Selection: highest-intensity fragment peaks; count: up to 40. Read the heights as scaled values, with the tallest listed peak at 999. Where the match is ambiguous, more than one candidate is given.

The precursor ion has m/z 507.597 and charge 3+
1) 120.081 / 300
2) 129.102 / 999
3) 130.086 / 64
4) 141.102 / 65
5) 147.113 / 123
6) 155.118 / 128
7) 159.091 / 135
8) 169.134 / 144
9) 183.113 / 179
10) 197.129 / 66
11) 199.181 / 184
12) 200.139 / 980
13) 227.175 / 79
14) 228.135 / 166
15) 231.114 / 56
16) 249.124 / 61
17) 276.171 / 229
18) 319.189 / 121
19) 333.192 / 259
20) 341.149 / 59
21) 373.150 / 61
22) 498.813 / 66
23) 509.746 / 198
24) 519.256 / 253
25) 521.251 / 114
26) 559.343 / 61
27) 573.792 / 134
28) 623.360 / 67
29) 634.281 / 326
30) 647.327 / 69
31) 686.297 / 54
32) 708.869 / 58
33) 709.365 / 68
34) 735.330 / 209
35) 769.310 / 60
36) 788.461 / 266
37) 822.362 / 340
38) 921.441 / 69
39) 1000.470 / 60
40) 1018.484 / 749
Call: NLFKPVSTDGEWK
ID confidence: 99%
Next best: none in contention
Modifications: none | Molecular formula: C70H105N17O21 | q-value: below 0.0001 | Residues whose order the peaks leave open: N1-L2, P5-V6, G10-E11
Assigned peaks: 147.113 is y_1; 333.192 is y_2; 519.256 is y_4; 634.281 is y_5; 735.330 is y_6; 822.362 is y_7; 1018.484 is y_9; 509.746 is y_9++; 573.792 is y_10++; 647.327 is y_11++; 228.135 is b_2; 129.102 is y_1-H2O; 130.086 is y_1-NH3; 1000.470 is y_9-H2O; 200.139 is a_2; 169.134 is int. PV-CO; 197.129 is int. PV; 276.171 is int. FK; 373.150 is int. GEW; 120.081 is Imm-F; 159.091 is Imm-W

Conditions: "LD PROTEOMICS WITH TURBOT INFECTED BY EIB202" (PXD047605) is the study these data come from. This sample is of Scophthalmus maximus origin. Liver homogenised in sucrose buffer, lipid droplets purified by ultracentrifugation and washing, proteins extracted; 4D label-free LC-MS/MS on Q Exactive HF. Recorded for this sample: material: liver lipid droplets; time: 48 hours post-injection; treatment: PBS injection (control). Digestion of the proteins employed trypsin. Setup: Q Exactive HF, HCD.